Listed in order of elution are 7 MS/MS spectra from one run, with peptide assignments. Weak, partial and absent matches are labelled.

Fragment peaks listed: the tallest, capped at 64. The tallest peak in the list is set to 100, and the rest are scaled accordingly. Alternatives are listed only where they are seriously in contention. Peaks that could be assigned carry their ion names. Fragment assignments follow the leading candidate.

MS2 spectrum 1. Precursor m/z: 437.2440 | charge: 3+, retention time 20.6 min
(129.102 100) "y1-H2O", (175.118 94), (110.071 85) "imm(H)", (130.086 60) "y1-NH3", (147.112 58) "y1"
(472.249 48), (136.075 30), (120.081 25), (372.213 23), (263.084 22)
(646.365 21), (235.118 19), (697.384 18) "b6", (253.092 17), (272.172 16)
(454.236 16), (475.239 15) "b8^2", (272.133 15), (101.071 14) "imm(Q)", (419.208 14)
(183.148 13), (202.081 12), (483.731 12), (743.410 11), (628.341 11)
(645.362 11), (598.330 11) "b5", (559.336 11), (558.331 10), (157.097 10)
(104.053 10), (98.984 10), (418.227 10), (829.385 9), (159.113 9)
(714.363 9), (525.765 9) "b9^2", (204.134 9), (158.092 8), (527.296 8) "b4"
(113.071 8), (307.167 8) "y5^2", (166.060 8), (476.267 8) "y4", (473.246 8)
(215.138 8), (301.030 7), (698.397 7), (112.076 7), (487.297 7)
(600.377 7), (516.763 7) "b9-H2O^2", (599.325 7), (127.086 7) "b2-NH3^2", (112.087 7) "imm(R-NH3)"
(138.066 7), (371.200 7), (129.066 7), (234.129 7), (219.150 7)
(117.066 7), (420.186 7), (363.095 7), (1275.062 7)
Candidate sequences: {"RIEQAVHDTLK": "probable"}
Modifications: none
Formula: C56H96N18O18
Monoisotopic mass: 1308.7150 Da
Bonds covered: 7 of 10
Observed mass: 1308.710 Da

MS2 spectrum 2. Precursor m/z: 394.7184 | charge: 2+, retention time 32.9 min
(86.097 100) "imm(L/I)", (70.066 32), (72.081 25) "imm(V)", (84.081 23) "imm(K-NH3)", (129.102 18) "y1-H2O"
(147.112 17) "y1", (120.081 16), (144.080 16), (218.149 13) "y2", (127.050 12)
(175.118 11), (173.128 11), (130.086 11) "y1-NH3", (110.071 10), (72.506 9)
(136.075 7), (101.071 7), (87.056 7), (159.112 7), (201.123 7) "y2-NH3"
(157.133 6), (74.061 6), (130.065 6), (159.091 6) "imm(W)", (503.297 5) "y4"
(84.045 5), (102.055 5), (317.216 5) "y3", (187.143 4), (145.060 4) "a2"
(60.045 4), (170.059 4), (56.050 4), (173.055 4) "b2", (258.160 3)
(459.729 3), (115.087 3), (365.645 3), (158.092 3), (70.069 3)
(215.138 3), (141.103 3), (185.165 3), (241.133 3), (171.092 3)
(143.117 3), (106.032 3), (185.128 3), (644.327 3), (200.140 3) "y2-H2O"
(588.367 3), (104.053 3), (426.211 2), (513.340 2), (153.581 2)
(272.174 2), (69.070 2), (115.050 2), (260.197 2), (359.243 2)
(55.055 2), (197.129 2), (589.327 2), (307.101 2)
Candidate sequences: {"GDLWVAK": "probable"}
Modifications: none
Formula: C37H57N9O10
Monoisotopic mass: 787.4228 Da
Bonds covered: 5 of 6
Observed mass: 787.422 Da

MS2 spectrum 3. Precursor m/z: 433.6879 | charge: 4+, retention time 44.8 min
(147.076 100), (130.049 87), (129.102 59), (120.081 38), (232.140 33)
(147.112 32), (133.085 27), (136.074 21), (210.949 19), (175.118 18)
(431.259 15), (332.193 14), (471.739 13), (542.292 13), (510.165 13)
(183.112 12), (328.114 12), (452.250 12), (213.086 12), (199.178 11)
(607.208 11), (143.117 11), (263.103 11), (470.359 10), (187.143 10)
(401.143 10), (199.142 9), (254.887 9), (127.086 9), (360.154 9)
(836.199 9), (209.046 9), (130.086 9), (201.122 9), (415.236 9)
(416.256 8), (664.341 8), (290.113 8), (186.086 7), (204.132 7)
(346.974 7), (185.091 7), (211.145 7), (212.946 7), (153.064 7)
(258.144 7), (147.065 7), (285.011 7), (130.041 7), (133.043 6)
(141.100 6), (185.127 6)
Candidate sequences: unassigned
Observed mass: 1730.722 Da

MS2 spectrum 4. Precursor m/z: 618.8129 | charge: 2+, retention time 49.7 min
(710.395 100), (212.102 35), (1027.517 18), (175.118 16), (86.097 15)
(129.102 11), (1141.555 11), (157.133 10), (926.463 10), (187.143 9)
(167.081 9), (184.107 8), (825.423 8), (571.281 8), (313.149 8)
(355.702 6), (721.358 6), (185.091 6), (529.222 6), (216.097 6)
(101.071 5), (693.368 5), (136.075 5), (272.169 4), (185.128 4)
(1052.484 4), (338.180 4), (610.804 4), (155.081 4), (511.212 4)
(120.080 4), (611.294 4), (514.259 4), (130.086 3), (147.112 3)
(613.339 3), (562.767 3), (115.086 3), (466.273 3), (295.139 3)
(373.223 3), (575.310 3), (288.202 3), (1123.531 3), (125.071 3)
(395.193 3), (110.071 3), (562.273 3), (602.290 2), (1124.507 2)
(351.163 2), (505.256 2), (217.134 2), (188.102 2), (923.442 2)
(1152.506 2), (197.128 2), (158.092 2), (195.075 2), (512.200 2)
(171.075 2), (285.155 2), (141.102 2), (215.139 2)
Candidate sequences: no peptide assigned
Observed mass: 1235.611 Da

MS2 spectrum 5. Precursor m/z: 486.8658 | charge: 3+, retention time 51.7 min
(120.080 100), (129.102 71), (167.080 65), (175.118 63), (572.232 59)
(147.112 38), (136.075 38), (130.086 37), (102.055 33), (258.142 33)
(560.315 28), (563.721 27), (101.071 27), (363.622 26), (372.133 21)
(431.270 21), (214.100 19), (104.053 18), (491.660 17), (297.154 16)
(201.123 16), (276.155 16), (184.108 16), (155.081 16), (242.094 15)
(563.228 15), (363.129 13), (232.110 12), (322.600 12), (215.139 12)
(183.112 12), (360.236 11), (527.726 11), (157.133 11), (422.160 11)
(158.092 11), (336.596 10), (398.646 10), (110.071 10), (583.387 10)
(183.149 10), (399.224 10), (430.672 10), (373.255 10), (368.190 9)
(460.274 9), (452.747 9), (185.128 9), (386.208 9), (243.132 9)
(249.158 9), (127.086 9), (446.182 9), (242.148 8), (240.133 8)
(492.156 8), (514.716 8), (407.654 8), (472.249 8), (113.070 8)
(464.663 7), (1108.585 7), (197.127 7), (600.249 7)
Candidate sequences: not identified
Observed mass: 1457.576 Da

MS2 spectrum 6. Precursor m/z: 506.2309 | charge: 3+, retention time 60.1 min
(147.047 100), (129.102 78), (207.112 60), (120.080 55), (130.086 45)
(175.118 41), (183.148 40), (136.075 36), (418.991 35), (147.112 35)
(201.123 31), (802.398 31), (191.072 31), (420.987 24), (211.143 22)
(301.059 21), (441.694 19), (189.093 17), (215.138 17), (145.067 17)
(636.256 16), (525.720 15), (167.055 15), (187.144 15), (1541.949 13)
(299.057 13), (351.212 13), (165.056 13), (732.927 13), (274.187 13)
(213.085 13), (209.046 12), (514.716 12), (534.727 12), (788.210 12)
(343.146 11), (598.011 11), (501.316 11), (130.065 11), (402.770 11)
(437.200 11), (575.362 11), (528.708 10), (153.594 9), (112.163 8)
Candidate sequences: unknown
Observed mass: 1515.671 Da

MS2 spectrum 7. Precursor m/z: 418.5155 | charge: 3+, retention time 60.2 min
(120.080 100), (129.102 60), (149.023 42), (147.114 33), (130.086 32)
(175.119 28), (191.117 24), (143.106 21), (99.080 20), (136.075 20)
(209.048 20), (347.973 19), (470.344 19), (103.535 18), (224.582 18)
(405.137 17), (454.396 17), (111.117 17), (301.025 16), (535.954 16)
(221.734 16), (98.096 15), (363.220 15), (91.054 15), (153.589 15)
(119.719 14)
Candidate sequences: unknown
Observed mass: 1252.525 Da

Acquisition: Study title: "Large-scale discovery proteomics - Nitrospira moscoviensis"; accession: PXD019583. The sample derives from Nitrospira moscoviensis. Sample details: run type: fraction series; strain: M-1; genome: NZ_CP011801.1; material: cells; medium: NOB mineral salts medium with nitrite; setting: membrane bioreactor, steady state; extract: soluble protein fraction, high pH reversed-phase fractionated; fraction: high pH fraction 3. Protein digestion was performed with trypsin. Analysis was carried out on Q Exactive.